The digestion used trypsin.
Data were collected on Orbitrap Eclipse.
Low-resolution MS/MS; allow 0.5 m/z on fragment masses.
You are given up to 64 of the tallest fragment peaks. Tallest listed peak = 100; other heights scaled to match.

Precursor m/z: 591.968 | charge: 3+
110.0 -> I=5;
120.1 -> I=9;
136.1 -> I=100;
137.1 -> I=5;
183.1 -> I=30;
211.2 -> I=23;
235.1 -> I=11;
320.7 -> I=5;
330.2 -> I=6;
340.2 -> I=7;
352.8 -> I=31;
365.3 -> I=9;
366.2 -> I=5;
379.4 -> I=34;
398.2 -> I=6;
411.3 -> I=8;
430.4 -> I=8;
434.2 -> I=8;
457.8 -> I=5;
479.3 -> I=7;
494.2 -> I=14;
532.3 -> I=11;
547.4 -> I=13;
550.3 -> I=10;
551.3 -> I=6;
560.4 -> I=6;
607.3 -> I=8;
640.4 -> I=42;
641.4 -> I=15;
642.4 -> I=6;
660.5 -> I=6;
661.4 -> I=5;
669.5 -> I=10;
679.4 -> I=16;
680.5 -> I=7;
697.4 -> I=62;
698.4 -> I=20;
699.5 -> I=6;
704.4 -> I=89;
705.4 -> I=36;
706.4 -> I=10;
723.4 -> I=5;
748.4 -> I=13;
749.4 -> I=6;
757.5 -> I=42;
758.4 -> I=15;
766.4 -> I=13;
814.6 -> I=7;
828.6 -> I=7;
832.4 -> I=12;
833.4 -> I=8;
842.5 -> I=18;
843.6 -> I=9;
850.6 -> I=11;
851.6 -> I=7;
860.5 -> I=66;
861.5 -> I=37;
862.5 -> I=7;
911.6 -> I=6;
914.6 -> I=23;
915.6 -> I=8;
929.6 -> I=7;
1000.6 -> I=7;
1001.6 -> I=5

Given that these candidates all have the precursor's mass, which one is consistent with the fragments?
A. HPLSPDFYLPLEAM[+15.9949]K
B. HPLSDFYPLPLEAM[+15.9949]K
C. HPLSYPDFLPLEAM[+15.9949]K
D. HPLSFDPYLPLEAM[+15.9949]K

HPLSDFYPLPLEAM[+15.9949]K, option B.

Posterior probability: 0.99
Matched peaks: immonium F 120.1, immonium Y 136.1, y3++ 183.1, b2 235.1, b3-H2O 330.2, y6++ 352.8, y3 365.3, y8++ 457.8, b8++ 479.3, y4 494.2, b5-H2O 532.3, b5 550.3, y5 607.3, a6 669.5, b6-H2O 679.4, b6-H2O 13C 680.5, b6 697.4, b6 13C 698.4, y6 704.4, b14++ 814.6, b7-H2O 842.5, b7-H2O 13C 843.6, b7 860.5, b7 13C 861.5, y8 914.6, y8 13C 915.6